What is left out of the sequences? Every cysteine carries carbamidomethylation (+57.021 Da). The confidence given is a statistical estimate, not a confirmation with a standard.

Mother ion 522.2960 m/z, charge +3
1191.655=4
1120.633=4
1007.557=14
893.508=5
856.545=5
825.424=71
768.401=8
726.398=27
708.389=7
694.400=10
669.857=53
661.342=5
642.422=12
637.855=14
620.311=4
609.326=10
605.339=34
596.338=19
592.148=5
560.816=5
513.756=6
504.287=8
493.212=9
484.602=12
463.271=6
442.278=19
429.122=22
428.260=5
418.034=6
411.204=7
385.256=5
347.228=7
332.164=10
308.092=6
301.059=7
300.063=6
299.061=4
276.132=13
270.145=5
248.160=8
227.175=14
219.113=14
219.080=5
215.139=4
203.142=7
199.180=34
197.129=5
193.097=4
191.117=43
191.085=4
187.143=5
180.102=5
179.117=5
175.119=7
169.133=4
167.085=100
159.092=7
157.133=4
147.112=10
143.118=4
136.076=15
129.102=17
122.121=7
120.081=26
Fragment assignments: y1 +K (147.112) | y2 +T (248.160) | y3 +V (347.228) | y5 +FD (609.326) | y6 +V (708.389) | y8 +GK (893.508) | y9 +N (1007.557) | y10 +I (1120.633) | y10(2+) (560.816) | y11(2+) +A (596.338) | y12(2+) +M(+15.99) (669.857) | y13(2+) +L (726.398) | y13(3+) (484.602) | b2 +IL (227.175) | y1-H2O (129.102) | y12-CH4SO(2+) (637.855) | y12-NH3(2+) (661.342) | y13-CH4SO(2+) (694.400) | a2 (199.180) | internal LM(+15.99)A (332.164) | immonium F (120.081)
Assignment: ILM(+15.99)AINGKVFDVTK
Confidence in the match: 99%
Molecular formula: C71H121N17O20S
Monoisotopic mass: 1563.8695 Da
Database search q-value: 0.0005
Organism: Homo sapiens
Probably mixed in: AFGYYGPLR (2+), giving y1 (175.119) | b2 (219.113) | b3 (276.132) | y3 (385.256) | y4 (442.278) | y5 (605.339) | y6 (768.401) | y7 (825.424)

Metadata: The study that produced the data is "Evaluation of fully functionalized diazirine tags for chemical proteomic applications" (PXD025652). Sample source (organism): Homo sapiens. Protease used: trypsin. Peptides were fragmented with HCD and the spectra were recorded on Orbitrap Fusion Lumos.